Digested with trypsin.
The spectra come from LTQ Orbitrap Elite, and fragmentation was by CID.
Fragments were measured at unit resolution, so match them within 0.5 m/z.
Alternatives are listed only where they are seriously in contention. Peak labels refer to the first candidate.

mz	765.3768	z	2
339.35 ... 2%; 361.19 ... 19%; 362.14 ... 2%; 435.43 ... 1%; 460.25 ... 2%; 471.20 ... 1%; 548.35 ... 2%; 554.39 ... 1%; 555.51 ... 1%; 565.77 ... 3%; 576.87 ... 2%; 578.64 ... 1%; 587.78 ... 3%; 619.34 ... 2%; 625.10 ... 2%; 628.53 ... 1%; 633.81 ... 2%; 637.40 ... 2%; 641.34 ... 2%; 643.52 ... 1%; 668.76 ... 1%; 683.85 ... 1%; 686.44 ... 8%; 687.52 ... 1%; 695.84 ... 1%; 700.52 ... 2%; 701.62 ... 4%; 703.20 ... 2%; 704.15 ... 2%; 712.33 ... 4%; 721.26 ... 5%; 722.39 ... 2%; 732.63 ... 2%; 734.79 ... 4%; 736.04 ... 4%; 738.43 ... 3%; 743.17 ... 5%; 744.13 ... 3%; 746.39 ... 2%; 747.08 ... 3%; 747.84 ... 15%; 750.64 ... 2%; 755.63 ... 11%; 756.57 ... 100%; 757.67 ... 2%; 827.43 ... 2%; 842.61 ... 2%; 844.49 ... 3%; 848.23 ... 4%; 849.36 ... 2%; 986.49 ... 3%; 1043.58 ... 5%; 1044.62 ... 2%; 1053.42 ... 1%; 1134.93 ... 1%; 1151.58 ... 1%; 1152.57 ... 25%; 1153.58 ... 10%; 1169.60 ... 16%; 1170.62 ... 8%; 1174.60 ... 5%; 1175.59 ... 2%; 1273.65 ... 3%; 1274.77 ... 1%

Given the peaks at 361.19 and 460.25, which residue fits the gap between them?
With a residue mass of 99.07, valine (V) matches the gap of 99.06.

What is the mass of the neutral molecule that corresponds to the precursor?
The m/z less the proton mass (1.00728), all multiplied by 2, is 1528.739 Da.

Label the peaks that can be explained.
361.19: y4
460.25: y5
686.44: y7
986.49: y10
1043.58: y11
1174.60: y12
587.78: y12^2
1273.65: y13
701.62: y14^2
844.49: b8
1169.60: b11
339.35: b3-NH3
827.43: b8-NH3
1152.57: b11-NH3
756.57: p-H2O^2
362.14: y4 13C
687.52: y7 13C
1044.62: y11 13C
1153.58: b11-NH3 13C
1170.62: b11 13C
1175.59: y12 13C
1274.77: y13 13C

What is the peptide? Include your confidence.
QQVMGGSRPEVPSSA - 0.99

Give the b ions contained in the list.
b8 and b11.

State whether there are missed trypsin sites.
No missed sites.

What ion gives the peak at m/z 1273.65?
m/z 1273.65 is due to y13, that is, the last 13 residues (VMGGSRPEVPSSA), charge 1+.

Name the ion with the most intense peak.
Peak m/z 756.57 -> p-H2O^2: the whole peptide after loss of water.